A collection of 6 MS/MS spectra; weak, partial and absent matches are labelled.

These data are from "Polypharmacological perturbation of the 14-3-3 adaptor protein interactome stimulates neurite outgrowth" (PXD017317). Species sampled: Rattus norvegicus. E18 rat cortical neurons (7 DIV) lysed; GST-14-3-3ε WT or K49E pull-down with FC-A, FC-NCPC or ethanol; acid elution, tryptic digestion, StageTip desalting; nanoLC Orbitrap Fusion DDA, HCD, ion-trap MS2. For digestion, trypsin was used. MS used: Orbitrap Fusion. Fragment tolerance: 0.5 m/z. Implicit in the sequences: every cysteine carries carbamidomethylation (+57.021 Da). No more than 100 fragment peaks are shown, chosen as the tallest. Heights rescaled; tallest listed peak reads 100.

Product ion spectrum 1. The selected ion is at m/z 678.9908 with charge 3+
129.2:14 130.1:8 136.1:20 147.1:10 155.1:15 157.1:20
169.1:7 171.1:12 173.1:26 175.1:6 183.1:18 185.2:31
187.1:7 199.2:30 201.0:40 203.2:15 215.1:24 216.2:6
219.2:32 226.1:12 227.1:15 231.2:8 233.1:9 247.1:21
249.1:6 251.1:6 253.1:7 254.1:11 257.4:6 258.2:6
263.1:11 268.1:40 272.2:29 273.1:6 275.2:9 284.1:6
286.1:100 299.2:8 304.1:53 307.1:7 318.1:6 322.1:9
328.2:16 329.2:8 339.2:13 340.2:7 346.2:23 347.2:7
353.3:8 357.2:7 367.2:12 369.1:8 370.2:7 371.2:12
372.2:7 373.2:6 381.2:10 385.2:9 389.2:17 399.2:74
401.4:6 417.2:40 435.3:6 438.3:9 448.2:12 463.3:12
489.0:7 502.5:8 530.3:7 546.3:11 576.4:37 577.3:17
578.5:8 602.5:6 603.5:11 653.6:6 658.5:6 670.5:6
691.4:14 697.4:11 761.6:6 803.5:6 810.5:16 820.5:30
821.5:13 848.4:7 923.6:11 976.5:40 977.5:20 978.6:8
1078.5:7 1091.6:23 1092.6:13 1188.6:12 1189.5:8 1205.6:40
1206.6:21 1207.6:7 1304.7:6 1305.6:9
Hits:
1) EAALVDMVNDGVEDLRCK picked at isotope +1	65%
2) EAALVDMVN(deam)DGVEDLRCK	25%
Deamidation and a 13C precursor both add about 1 Da.
What each peak is (first sequence):
* 147.1 = y1
* 307.1 = y2
* 463.3 = y3
* 576.4 = y4
* 691.4 = y5
* 820.5 = y6
* 976.5 = y8
* 489.0 = y8^2
* 1091.6 = y9
* 546.3 = y9^2
* 1205.6 = y10
* 603.5 = y10^2
* 1304.7 = y11
* 201.0 = b2
* 272.2 = b3
* 385.2 = b4
* 129.2 = y1-18
* 803.5 = y6-17
* 1188.6 = y10-17
* 183.1 = b2-18
* 254.1 = b3-18
* 367.2 = b4-18
* 173.1 = a2
* 357.2 = a4
* 577.3 = y4 M+1
* 821.5 = y6 M+1
* 977.5 = y8 M+1
* 1092.6 = y9 M+1
* 1189.5 = y10-17 M+1
* 1206.6 = y10 M+1

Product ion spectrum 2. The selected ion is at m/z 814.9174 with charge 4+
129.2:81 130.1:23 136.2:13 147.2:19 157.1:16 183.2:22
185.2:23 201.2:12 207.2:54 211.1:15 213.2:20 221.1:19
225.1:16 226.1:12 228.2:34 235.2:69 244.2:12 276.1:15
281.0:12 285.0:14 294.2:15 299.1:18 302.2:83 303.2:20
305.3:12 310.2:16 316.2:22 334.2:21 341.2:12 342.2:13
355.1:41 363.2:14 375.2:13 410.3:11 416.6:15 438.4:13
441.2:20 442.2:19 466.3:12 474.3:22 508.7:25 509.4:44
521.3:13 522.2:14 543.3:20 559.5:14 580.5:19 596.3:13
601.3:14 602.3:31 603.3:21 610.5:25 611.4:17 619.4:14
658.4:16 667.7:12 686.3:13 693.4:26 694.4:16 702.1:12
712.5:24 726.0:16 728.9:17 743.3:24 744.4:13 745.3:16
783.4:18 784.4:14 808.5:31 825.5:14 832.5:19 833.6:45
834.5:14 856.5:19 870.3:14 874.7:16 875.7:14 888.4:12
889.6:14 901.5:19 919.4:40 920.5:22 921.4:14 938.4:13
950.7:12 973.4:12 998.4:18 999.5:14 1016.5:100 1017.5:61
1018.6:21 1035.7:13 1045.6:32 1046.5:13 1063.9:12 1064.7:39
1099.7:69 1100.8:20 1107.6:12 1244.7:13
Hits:
1) SFVKPPSIANLDKVNSNSLDLPSSSDTHASK picked at isotope +1	75%
2) SFVKPPSIANLDKVNSN(deam)SLDLPSSSDTHASK	10%
3) SFVKPPSIANLDKVN(deam)SNSLDLPSSSDTHASK	10%
4) SFVKPPSIAN(deam)LDKVNSNSLDLPSSSDTHASK	5%
Deamidation and a 13C precursor both add about 1 Da.
What each peak is (first sequence):
* 147.2 = y1
* 305.3 = y3
* 543.3 = y5
* 658.4 = y6
* 745.3 = y7
* 832.5 = y8
* 919.4 = y9
* 1016.5 = y10
* 1244.7 = y12
* 235.2 = b2
* 334.2 = b3
* 559.5 = b5
* 743.3 = b7
* 856.5 = b8
* 129.2 = y1-18
* 316.2 = b3-18
* 207.2 = a2
* 744.4 = b7 M+1
* 920.5 = y9 M+1
* 1017.5 = y10 M+1

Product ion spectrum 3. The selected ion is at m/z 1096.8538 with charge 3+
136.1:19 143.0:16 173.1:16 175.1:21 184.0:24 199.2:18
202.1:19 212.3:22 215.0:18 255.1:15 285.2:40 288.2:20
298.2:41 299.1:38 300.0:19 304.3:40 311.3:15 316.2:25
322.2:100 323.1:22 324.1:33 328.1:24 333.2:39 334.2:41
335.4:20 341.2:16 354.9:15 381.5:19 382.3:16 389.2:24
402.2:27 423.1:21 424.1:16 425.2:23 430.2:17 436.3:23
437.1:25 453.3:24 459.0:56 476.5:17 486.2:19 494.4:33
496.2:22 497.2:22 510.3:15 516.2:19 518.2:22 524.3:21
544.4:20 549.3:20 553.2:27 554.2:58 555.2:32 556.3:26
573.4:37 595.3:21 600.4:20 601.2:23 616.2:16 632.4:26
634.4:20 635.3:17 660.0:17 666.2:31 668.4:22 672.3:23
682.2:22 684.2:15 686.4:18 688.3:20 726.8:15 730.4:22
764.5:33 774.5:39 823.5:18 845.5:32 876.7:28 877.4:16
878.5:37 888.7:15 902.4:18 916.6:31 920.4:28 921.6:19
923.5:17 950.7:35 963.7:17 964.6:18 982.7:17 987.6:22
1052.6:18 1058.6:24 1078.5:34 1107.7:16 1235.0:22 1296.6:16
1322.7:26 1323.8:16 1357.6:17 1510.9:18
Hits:
1) ALHPAAAAAAAAASTEFENAESEADFSIHFNR picked at isotope +1	98%
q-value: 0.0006; Source protein: Centrosomal protein 170 (Cep170, A0A0G2K315); Protein's organism: Rattus norvegicus
What each peak is:
* 175.1 = y1
* 436.3 = y3
* 573.4 = y4
* 686.4 = y5
* 920.4 = y7
* 1322.7 = y11
* 322.2 = b3
* 632.4 = b7
* 774.5 = b9
* 845.5 = b10
* 916.6 = b11
* 459.0 = b11^2
* 987.6 = b12
* 494.4 = b12^2
* 1058.6 = b13
* 668.4 = y5-18
* 304.3 = b3-18
* 1323.8 = y11 M+1

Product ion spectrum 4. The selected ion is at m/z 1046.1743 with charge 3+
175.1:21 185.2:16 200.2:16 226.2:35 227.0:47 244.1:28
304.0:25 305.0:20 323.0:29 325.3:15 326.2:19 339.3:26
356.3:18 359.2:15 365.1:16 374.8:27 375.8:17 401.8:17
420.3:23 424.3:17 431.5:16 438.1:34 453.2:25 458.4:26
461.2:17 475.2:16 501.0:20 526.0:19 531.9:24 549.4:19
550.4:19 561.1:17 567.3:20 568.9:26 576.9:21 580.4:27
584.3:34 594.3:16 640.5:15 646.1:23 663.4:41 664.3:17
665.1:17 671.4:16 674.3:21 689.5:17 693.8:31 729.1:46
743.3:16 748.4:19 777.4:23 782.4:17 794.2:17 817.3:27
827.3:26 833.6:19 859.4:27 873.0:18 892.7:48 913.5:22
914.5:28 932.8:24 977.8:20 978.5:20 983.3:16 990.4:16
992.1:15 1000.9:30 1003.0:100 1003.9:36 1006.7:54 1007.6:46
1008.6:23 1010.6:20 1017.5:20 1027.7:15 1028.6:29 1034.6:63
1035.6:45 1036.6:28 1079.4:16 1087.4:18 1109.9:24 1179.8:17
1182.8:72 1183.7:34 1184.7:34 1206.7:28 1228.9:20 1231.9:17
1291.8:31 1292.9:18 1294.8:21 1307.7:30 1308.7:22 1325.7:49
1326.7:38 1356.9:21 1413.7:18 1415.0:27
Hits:
1) GRPAPTPAASQPPPQPEMPDLSHLTEEER picked at isotope +1	75%
2) GRPAPTPAASQ(deam)PPPQPEMPDLSHLTEEER	10%
Deamidation and a 13C precursor both add about 1 Da.
Source protein: Regulating synaptic membrane exocytosis protein 2 (Rims2, Q9JIS1); Protein's organism: Rattus norvegicus
What each peak is (first sequence):
* 175.1 = y1
* 663.4 = y5
* 913.5 = y7
* 501.0 = y8^2
* 1325.7 = y11
* 729.1 = y12^2
* 1003.0 = y17^2
* 580.4 = b6
* 339.3 = b7^2
* 374.8 = b8^2
* 1034.6 = b11
* 1307.7 = y11-18 or b14-18
* 664.3 = y5 M+1
* 1035.6 = b11 M+1
* 1326.7 = y11 M+1

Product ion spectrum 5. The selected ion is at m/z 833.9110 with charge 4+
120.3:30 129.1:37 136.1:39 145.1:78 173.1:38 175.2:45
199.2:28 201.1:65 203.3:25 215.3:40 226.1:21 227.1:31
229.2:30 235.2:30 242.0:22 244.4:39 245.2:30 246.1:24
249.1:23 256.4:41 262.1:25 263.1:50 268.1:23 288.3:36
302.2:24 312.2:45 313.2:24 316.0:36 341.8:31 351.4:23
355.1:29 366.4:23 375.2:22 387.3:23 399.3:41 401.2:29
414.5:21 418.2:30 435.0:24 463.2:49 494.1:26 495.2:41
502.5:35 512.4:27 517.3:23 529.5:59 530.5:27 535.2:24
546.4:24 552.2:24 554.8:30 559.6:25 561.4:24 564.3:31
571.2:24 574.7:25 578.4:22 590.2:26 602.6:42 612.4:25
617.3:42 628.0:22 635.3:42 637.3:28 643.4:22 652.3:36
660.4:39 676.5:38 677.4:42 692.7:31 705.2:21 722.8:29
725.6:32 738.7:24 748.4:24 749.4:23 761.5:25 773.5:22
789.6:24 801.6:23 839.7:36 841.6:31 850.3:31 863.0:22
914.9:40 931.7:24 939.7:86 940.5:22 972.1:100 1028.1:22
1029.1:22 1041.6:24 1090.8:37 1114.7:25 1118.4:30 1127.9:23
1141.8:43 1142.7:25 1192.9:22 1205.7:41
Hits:
1) TAFDEAIAELDTLNEDSYKDSTLIM(ox)QLLR picked at isotope +1	45%
2) TAFDEAIAELDTLN(deam)EDSYKDSTLIM(ox)QLLR	15%
3) TAFDEAIAELDTLNEDSYKDSTLIM(ox)Q(deam)LLR	5%
What each peak is (first sequence):
* 175.2 = y1
* 288.3 = y2
* 529.5 = y4
* 676.5 = y5
* 789.6 = y6
* 1090.8 = y9
* 1205.7 = y10
* 850.3 = y14^2
* 914.9 = y15^2
* 1028.1 = y17^2
* 1192.9 = y20^2
* 173.1 = b2
* 564.3 = b5
* 635.3 = b6
* 748.4 = b7
* 512.4 = y4-17
* 302.2 = b3-18
* 617.3 = b6-18
* 136.1 = immonium Y
* 530.5 = y4 M+1

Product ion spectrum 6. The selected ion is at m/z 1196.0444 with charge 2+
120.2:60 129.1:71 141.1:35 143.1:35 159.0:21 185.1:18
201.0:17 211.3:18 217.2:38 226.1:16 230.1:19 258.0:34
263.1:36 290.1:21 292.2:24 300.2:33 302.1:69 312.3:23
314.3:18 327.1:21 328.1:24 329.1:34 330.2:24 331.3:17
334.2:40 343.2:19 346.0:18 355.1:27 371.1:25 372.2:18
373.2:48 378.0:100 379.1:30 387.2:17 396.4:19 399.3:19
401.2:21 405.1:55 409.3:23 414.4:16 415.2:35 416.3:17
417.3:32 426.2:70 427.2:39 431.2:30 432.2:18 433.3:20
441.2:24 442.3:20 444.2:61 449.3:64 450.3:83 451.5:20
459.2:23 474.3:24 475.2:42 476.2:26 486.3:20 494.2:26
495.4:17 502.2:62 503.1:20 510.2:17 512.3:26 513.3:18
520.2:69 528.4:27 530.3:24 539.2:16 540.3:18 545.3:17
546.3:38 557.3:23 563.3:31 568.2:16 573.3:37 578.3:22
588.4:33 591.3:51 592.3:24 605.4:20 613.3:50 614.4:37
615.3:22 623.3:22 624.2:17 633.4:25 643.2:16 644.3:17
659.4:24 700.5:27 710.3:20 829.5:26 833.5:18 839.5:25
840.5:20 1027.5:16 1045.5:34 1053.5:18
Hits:
1) AAFDDAIAELDTLSEESYKDST	99%
Precursor mass error: +3.9 ppm; Source protein: 14-3-3 protein epsilon (Ywhae, P62260); Protein's organism: Rattus norvegicus
What each peak is:
* 450.3 = y4
* 613.3 = y5
* 700.5 = y6
* 829.5 = y7
* 1045.5 = y9
* 143.1 = b2
* 290.1 = b3
* 405.1 = b4
* 520.2 = b5
* 591.3 = b6
* 1027.5 = y9-18
* 387.2 = b4-18
* 502.2 = b5-18
* 573.3 = b6-18
* 563.3 = a6
* 503.1 = b5-18 M+1
* 592.3 = b6 M+1